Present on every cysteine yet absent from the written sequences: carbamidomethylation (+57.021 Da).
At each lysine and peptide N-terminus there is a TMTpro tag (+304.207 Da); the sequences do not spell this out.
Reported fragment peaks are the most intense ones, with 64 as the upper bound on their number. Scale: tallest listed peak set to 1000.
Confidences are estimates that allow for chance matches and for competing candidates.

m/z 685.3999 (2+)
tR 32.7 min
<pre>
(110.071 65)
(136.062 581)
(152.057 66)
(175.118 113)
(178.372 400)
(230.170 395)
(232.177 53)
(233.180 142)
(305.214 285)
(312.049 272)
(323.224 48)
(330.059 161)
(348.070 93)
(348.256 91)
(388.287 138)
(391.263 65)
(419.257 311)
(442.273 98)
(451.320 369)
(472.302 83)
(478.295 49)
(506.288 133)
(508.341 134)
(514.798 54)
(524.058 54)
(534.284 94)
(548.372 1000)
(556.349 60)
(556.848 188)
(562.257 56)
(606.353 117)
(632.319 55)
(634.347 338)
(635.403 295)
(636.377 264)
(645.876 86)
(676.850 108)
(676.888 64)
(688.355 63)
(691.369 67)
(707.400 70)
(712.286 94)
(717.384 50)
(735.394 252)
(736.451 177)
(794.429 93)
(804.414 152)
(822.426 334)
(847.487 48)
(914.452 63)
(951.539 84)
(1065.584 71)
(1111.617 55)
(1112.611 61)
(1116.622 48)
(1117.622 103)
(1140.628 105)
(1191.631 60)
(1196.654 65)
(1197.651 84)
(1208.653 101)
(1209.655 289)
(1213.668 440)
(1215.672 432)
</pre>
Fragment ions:
intact tag: 305.214
a1: 391.263
b1: 419.257
y1: 451.320
a2: 478.295
b2: 506.288
y2: 548.372
a3: 606.353
b3: 634.347
y3: 635.403
prec-NH3 2+: 676.888
a4: 707.400
b4-H2O: 717.384
b4: 735.394
y4: 736.451
a5: 794.429
b5-H2O: 804.414
b5: 822.426
y5-NH3: 847.487
y6: 951.539
Assignment: NSQTSPK, almost certain, 99%
Mods: only the fixed ones
Chemical formula: C46[13C]14H102N12[15N]4O19
Error: -0.4 ppm
Bonds covered: 6 of 6
From protein: Protein disulfide-isomerase A2 (Pdia2, D3Z6P0)
Precursor neutral mass: 1368.785 Da
Residues whose order the peaks leave open: none

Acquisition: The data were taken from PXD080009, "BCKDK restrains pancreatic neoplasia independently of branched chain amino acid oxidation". The material is from Mus musculus. Recorded for this sample: material: pancreas tissue; extract: phosphopeptide enrichment (Fe-NTA). Protease: trypsin. Spectra from Orbitrap Fusion Lumos, fragmentation method HCD.